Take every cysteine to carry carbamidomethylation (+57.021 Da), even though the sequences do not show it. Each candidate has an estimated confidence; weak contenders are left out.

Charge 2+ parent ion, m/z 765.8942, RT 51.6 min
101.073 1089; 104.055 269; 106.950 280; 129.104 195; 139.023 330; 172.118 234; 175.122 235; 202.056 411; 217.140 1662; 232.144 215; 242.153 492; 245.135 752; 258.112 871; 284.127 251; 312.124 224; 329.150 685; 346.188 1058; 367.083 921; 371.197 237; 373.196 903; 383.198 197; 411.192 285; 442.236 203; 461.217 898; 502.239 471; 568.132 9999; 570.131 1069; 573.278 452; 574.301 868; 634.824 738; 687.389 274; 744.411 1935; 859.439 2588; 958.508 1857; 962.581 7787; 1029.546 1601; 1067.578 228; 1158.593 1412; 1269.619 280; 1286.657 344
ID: MLQEAVDGLIDNGR (prob. 0.99)
Mods: none | Monoisotopic mass: 1529.7508 Da | Precursor error: +15.1 ppm | Backbone bonds with an ion: 12 of 13 | Species: Brochothrix thermosphacta | Precursor neutral mass: 1529.774 Da | Order taken from the database: M1-L2
Fragment assignments: 101.073 Q immonium, 104.055 M immonium, 175.122 y1, 217.140 a2, 232.144 y2, 242.153 LQ internal, 245.135 b2, 258.112 QE internal, 329.150 QEA internal, 346.188 y3, 371.197 LQE internal, 373.196 b3, 442.236 LQEA internal, 461.217 y4, 502.239 b4, 573.278 b5, 574.301 y5, 634.824 y12-H2O++, 687.389 y6, 744.411 y7, 859.439 y8, 958.508 y9, 1029.546 y10, 1158.593 y11, 1269.619 y12-NH3, 1286.657 y12

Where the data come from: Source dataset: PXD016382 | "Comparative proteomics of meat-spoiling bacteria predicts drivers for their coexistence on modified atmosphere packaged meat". Experimental condition: material: bacterial cells; medium: meat simulation medium; time: exponential growth phase. The proteins had been digested by trypsin. The spectra come from Q Exactive HF-X, and fragmentation was by HCD.